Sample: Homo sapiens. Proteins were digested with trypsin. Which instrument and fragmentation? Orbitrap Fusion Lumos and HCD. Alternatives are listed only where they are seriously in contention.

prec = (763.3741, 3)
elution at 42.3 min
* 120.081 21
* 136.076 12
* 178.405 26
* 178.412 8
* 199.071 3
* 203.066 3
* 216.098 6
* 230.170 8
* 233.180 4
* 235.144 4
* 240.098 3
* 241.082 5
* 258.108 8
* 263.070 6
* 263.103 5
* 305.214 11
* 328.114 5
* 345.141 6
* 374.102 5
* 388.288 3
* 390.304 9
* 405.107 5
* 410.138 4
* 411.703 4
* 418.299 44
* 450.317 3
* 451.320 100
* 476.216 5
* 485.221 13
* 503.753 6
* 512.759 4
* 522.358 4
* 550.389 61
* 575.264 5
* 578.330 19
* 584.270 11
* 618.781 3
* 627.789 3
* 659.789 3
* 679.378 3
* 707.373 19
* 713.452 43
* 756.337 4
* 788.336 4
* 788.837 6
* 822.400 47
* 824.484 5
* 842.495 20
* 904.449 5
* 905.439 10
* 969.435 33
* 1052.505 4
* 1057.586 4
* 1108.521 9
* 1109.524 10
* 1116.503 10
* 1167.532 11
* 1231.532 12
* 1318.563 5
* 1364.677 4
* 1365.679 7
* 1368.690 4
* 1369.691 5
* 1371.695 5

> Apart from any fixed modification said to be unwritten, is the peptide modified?
Yes, list a TMTpro tag on the N-terminus, carbamidomethylation on C2, oxidation on M5 and a TMTpro tag on K13.

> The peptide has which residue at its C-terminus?
K, that is, lysine.

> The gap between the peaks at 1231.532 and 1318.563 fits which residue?
Gap: 87.031 | Match: serine (S) | Residue mass: 87.032

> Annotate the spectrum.
451.320 (y1), 550.389 (y2), 713.452 (y3), 842.495 (y4), 1057.586 (y6), 418.299 (b1), 578.330 (b2), 707.373 (b3), 822.400 (b4), 969.435 (b5), 1116.503 (b6), 1231.532 (b7), 1318.563 (b8), 824.484 (y4-H2O), 905.439 (b5-CH4SO), 1052.505 (b6-CH4SO), 1167.532 (b7-CH4SO), 390.304 (a1), 679.378 (a3), 203.066 (int. DS), 216.098 (int. SQ), 240.098 (int. QE-H2O), 258.108 (int. QE), 263.070 (int. DM[Oxidation]), 263.103 (int. FD), 345.141 (int. SQE), 405.107 (int. C[Carbamidomethyl]ED), 410.138 (int. DM[Oxidation]F), 120.081 (Imm-F), 136.076 (Imm-Y), 305.214 (cleaved tag)

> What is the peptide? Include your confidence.
[TMTpro]-IC[Carbamidomethyl]EDM[Oxidation]FDSQEYVK[TMTpro] - 99%

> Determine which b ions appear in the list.
b1, b2, b3, b4, b5, b6, b7 and b8.

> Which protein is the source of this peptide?
E3 SUMO-protein ligase ZNF451 (ZNF451, Q9Y4E5), residues 610 to 622.

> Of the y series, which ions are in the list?
y1, y2, y3, y4 and y6.

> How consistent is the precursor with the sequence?
The theoretical value, m/z 763.3739, yields a relative error of +0.3 ppm.